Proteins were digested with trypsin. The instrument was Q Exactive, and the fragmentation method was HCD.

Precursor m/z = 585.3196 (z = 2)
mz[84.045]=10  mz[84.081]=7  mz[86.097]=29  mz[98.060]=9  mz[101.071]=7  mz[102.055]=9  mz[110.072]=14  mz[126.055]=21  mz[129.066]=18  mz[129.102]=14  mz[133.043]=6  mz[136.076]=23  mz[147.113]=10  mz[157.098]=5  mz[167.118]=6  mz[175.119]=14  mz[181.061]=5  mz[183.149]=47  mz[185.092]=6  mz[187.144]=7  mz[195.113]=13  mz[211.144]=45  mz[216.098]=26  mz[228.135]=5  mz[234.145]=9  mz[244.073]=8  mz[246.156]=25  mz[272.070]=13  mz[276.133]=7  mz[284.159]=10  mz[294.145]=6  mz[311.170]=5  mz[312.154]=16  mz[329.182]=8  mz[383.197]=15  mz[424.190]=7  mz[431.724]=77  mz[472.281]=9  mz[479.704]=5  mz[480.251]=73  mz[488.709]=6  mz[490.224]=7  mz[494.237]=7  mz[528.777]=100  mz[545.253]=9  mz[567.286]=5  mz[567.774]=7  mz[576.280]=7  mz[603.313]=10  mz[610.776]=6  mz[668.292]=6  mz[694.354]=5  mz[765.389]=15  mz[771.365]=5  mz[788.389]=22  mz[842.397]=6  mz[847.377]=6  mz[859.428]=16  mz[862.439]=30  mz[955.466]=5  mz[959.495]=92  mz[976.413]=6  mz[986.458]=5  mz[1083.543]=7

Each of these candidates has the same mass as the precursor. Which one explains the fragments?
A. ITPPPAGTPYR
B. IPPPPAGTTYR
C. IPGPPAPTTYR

Selected: B, IPPPPAGTTYR. Looking at matched b and y ions, we get 2 for A, 9 for B and 5 for C.

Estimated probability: 0.99
Annotated peaks:
mz,ion
175.119,y1
765.389,y7
383.197,y7²⁺
862.439,y8
431.724,y8²⁺
959.495,y9
480.251,y9²⁺
528.777,y10²⁺
211.144,b2
183.149,a2
101.071,internal-AG-CO
129.066,internal-AG
167.118,internal-PP-CO
195.113,internal-PP
86.097,L/I immonium
136.076,Y immonium